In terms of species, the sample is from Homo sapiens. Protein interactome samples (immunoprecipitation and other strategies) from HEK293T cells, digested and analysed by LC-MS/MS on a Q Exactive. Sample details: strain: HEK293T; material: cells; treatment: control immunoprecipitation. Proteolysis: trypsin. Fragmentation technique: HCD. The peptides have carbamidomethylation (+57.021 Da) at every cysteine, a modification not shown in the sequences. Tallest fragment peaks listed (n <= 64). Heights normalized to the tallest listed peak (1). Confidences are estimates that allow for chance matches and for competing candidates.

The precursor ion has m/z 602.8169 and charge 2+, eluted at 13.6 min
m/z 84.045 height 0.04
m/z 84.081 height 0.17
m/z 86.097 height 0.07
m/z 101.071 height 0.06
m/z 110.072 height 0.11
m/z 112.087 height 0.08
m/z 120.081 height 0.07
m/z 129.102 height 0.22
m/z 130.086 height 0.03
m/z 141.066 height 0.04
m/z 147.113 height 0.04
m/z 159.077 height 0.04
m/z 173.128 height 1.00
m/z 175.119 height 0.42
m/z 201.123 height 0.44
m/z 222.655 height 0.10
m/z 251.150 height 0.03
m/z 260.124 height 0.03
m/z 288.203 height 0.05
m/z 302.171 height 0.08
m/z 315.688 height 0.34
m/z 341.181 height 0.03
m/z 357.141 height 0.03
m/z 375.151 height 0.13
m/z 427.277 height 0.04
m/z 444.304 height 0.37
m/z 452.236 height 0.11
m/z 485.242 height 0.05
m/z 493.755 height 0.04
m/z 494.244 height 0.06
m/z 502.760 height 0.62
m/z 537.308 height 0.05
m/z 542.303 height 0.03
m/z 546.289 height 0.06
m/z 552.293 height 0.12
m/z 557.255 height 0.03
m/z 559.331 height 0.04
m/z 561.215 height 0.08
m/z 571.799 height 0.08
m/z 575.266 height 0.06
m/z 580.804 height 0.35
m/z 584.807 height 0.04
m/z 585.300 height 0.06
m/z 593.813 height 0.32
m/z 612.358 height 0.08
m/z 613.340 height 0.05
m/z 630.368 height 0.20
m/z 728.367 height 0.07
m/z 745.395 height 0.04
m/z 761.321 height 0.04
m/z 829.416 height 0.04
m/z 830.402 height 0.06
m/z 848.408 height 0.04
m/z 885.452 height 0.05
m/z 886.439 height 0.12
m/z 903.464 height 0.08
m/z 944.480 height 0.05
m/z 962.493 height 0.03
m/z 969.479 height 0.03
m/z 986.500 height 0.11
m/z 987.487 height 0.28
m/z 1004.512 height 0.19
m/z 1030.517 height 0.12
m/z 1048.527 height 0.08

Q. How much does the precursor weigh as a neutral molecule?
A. Computed: 1203.619 Da. Method: (m/z − 1.00728) × 2.

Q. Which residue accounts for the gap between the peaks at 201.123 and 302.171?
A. Gap 101.048: threonine (T), residue mass 101.048.

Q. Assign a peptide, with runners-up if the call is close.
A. TVTGTDADLRR, probability 99%

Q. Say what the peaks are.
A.
ion	m/z
imm L/I	86.097
imm R-NH3	112.087
int. TG-H2O	141.066
int. TG	159.077
a2+	173.128
y1+	175.119
b2+	201.123
int. TGT	260.124
b3+	302.171
y5++	315.688
b4-H2O+	341.181
int. TGTD	375.151
y3-NH3+	427.277
y3+	444.304
y8++	452.236
y9-H2O++	493.755
y9-NH3++	494.244
y9++	502.760
y4-NH3+	542.303
y10++	552.293
b6-H2O+	557.255
y4+	559.331
b6+	575.266
precursor-H2O++	593.813
y5-H2O+	612.358
y5-NH3+	613.340
y5+	630.368
y6-NH3+	728.367
y6+	745.395
y7-NH3+	829.416
y8-H2O+	885.452
y8-NH3+	886.439
y8+	903.464
y9-H2O+	986.500
y9-NH3+	987.487
y9+	1004.512
b10+	1030.517